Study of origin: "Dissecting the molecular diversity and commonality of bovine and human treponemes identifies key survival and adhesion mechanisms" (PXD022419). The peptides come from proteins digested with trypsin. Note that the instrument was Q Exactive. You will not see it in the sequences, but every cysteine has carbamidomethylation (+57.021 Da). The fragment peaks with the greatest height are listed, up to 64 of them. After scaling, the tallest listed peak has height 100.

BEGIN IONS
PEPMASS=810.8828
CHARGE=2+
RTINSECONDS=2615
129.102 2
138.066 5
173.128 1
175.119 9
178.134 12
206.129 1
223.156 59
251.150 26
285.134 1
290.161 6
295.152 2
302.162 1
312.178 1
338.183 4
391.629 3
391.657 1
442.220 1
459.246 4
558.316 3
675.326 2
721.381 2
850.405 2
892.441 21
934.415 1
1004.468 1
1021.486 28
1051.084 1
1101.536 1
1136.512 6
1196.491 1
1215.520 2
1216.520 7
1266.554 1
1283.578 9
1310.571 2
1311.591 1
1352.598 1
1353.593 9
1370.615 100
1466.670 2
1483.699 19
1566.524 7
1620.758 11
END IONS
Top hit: HISFDEGNYVFHR (confidence 0.99)
Formula: C74H101N21O21 | Calculated monoisotopic mass: 1619.7481 Da | Precursor error: +1.8 ppm | Matched intensity: 84% | Source protein: Transcription elongation factor GreA (greA, A0A0B7GV08) | Location: 303-315 | Neutral mass: 1619.751 Da
Fragment matches: y1 (175.119); a2 (223.156); b2 (251.150); internal-FH (285.134); y2-NH3 (295.152); y2 (312.178); b3 (338.183); y3-NH3 (442.220); y3 (459.246); y4 (558.316); y5 (721.381); y7 (892.441); y8-NH3 (1004.468); y8 (1021.486); y9 (1136.512); y10-NH3 (1266.554); y10 (1283.578); y11-H2O (1352.598); y11-NH3 (1353.593); y11 (1370.615); y12-NH3 (1466.670); y12 (1483.699); parent (1620.758)